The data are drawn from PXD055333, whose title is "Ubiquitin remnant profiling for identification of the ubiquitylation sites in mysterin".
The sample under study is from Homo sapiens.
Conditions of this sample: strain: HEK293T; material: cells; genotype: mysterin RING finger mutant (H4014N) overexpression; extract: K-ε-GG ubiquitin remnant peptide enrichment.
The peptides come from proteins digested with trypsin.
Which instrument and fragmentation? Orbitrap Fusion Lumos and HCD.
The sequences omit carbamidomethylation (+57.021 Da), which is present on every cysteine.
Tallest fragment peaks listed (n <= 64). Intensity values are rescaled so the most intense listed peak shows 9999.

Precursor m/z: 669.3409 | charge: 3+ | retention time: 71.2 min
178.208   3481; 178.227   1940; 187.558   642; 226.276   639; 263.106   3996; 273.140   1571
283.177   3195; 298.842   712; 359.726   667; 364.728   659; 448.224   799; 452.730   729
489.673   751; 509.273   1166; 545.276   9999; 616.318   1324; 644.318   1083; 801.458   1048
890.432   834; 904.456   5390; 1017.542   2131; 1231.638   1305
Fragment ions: 263.11 (y2) | 273.14 (y5++) | 283.18 (int(PGK)) | 448.22 (y4) | 452.73 (b8++) | 509.27 (b9++) | 545.28 (y5) | 616.32 (b11++) | 904.46 (b8) | 1017.54 (b9) | 1231.64 (b11)
Top candidate: FLK[GG]SGDAAIVDMVPGKPM[Oxidation] (90%)
Elemental formula: C88H144N22O27S2
Explained intensity: 72%
Cleavages seen: 6 of 17
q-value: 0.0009
Precursor neutral mass: 2005.001 Da
Residues the ladder does not order: F1-A8, V10-D11, M12-V13, G15-K16, P17-M18